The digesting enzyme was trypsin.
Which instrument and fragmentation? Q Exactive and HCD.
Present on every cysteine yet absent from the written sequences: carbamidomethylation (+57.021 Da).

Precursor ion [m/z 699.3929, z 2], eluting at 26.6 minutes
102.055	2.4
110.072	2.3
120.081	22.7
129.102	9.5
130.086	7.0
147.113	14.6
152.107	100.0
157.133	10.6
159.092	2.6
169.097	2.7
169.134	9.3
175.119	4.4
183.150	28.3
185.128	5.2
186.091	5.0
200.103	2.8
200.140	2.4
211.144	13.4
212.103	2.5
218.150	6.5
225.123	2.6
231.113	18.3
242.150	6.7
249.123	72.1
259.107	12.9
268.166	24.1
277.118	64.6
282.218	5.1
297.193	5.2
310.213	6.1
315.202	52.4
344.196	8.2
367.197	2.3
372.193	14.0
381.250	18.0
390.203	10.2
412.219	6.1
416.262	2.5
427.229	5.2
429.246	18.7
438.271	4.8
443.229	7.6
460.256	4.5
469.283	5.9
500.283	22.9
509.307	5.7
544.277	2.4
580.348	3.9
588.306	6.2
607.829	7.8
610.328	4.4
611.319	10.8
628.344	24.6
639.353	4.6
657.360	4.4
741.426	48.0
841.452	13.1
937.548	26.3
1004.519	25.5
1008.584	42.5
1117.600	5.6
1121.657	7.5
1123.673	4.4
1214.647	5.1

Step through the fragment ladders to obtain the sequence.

In neutral form, the 2+ precursor at m/z 699.3929 has a mass of 1396.771 Da.

Here is the y series, read from the C-terminus and starting from water plus a proton (19.018):
y1 147.113: +128.095 = K
y2 218.150: +71.037 = A
y3 315.202: +97.052 = P
y4 429.246: +114.044 = N
y5 500.283: +71.037 = A
y6 628.344: +128.061 = Q
y7 741.426: +113.082 = L/I
y(n) 937.548: +196.122 = tentatively P + V, order unknown
y(n) 1008.584: +71.036 = A
Last y -> MH+ (whole peptide): 389.19 = a stretch of undetermined residues

b series | from N-terminus | start H+ (1.007):
b2 277.118: +276.111 = tentatively E + F, order unknown
b3 390.203: +113.085 = L/I
b(n) 657.360: +267.157 = a stretch of undetermined residues

Together the steps give [276.111]LA[196.122]LQANPAK, with each open stretch written as its mass. Mass does not tell L from I, so L stands for either.

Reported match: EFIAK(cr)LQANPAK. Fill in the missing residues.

Gap 276.111 -> EF (276.111)
Gap 196.122 -> K(cr) (196.121)
Calculated mass 1396.771 Da; observed 1396.771 Da.

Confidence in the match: 99%
Peak annotations: 102.055 a1, 120.081 F immonium, 129.102 y1-18, 130.086 y1-17, 147.113 y1, 157.133 internal-IA-28, 169.097 internal-PA, 185.128 internal-IA, 200.103 internal-QA, 200.140 y2-18, 212.103 internal-NP, 218.150 y2, 242.150 internal-LQ, 249.123 a2, 259.107 b2-18, 268.166 internal-AK(cr), 277.118 b2, 282.218 internal-K(cr)L-28, 297.193 y3-18, 310.213 internal-K(cr)L, 315.202 y3, 372.193 b3-18, 381.250 internal-IAK(cr), 390.203 b3, 412.219 y4-17, 427.229 internal-LQAN, 429.246 y4, 438.271 internal-K(cr)LQ, 443.229 b4-18, 500.283 y5, 509.307 internal-AK(cr)LQ, 611.319 y6-17, 628.344 y6, 639.353 b5-18, 657.360 b5, 741.426 y7, 937.548 y8, 1008.584 y9